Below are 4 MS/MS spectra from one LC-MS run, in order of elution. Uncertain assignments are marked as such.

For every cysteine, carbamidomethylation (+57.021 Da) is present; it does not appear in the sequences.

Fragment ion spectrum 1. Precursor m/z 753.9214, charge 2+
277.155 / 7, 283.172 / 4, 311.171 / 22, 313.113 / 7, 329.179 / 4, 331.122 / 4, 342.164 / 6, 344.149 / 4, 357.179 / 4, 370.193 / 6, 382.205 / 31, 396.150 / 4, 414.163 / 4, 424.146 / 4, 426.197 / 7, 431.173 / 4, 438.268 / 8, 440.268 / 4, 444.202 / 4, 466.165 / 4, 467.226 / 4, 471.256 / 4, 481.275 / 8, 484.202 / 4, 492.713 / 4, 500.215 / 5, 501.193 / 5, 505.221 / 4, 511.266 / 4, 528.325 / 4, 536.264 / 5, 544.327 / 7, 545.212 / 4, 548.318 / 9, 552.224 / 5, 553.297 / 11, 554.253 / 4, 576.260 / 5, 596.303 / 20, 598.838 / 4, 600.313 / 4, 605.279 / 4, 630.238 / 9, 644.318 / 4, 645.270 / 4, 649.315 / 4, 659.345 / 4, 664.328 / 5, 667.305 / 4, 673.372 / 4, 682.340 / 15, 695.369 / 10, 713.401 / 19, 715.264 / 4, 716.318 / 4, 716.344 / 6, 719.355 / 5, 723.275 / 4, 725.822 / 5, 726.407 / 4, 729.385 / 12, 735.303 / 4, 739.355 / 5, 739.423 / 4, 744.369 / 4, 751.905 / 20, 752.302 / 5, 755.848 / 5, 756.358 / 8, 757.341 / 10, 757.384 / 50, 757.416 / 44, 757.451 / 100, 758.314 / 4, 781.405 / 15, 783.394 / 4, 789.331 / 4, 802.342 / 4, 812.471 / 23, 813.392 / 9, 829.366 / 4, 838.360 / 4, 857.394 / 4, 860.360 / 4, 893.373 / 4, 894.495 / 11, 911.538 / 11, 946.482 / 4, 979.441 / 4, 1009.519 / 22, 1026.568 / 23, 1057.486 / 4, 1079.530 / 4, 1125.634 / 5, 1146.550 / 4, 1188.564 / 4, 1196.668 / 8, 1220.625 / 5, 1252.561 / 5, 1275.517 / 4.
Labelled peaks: 528.325: y5, 713.401: y7, 812.471: y8, 911.538: y9, 1026.568: y10, 1125.634: y11, 1196.668: y12, 598.838: y12^2, 311.171: b3, 382.205: b4, 481.275: b5, 596.303: b6, 695.369: b7, 283.172: a3
Likeliest peptide: [Delta:H(2)C(2)]-VGQAVDVVGQAGRPK
ID confidence: probable, 85%
Other candidates: none of these (outside chance, 15%)

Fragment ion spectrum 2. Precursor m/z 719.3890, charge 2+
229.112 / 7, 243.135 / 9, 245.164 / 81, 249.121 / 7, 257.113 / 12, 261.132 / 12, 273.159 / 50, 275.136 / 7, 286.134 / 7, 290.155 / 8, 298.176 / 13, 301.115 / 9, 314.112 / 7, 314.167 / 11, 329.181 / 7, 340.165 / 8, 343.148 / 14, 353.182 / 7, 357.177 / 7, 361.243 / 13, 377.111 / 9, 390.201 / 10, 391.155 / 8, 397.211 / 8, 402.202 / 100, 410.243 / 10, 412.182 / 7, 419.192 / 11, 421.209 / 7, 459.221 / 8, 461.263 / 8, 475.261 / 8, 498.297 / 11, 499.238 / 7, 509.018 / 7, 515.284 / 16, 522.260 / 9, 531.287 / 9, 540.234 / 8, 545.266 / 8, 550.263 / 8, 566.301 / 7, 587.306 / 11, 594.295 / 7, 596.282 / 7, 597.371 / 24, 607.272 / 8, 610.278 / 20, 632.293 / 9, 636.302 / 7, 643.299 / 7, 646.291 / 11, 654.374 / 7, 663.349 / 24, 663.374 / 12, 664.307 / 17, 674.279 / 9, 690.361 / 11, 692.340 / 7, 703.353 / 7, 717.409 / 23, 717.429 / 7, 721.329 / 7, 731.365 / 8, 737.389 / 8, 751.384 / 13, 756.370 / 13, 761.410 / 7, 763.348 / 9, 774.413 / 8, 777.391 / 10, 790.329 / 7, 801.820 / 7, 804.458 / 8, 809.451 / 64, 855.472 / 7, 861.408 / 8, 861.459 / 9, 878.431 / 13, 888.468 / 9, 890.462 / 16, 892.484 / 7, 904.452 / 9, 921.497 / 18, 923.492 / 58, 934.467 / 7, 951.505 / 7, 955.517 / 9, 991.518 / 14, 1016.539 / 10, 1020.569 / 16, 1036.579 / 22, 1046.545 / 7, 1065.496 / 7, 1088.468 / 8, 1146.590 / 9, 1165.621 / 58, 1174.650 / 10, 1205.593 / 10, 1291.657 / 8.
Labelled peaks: 597.371: y5, 809.451: y7, 923.492: y8, 1036.579: y9, 1165.621: y10, 273.159: b2, 402.202: b3, 515.284: b4, 1065.496: b9, 1291.657: b11, 245.164: a2, 357.177: internal EIN, 390.201: internal FEI, 550.263: internal PDHSI, 663.349: internal PDHSII
Likeliest peptide: [Delta:H(2)C(2)]-VFEINPDHSIIK
ID confidence: favoured, 80%
Other candidates: none of these (outside chance, 20%)

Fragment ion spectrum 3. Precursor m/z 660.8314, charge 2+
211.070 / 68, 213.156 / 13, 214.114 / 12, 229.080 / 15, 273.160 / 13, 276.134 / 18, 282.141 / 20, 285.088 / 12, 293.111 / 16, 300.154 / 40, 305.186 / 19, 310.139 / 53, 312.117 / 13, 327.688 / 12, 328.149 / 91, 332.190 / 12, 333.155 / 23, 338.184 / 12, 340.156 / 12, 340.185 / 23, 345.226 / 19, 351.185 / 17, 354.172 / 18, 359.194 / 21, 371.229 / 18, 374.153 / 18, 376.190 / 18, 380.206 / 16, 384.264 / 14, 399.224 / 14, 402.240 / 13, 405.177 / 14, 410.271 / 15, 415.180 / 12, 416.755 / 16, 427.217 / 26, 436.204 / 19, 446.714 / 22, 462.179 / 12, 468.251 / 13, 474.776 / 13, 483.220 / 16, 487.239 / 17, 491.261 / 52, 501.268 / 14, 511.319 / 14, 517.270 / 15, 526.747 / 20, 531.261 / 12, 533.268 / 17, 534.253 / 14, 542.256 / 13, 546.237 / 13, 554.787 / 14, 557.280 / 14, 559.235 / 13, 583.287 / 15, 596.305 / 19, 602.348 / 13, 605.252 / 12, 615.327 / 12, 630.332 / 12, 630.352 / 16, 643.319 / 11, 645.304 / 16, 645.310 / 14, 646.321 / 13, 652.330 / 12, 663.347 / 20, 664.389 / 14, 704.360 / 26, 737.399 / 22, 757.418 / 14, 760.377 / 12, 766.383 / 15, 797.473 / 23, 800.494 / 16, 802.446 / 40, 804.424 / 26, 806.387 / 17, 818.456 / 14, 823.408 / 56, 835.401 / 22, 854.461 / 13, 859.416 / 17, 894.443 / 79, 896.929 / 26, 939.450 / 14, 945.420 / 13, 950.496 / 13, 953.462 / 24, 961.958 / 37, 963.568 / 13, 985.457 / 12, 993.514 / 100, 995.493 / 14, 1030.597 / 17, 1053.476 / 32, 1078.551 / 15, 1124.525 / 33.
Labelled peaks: 491.261: y4, 766.383: y6, 823.408: y7, 894.443: y8, 993.514: y9, 229.080: b2, 328.149: b3, 427.217: b4, 806.387: y7-17, 211.070: b2-18, 310.139: b3-18, 300.154: a3, 399.224: a4, 276.134: internal AGF, 333.155: internal GFQ
Likeliest peptide: [Delta:H(2)C(2)]-DSVVAGFQWASK
ID confidence: probable, 85%
Other candidates: none of these (outside chance, 15%)

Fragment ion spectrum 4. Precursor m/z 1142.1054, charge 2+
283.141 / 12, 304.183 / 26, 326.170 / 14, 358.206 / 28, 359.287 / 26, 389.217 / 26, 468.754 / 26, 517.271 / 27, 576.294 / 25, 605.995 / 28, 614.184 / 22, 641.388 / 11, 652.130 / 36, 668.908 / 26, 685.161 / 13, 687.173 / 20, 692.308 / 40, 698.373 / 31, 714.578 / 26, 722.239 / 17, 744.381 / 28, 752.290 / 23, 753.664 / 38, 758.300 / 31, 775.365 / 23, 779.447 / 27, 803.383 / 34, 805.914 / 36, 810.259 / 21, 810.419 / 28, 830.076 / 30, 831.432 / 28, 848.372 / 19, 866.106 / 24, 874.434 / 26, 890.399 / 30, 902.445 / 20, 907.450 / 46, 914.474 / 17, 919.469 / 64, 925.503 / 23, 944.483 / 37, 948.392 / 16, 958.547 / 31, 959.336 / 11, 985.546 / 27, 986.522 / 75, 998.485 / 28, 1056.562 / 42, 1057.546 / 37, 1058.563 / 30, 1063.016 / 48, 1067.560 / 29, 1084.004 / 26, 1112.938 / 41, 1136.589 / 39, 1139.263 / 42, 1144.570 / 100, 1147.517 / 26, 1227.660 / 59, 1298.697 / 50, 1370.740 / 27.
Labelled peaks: -
Likeliest peptide: not identified

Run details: Species: Arabidopsis thaliana. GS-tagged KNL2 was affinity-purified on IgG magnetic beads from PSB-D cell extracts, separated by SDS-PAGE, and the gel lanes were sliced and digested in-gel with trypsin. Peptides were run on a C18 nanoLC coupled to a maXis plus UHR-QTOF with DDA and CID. Protease used: trypsin. Instrument used: maXis.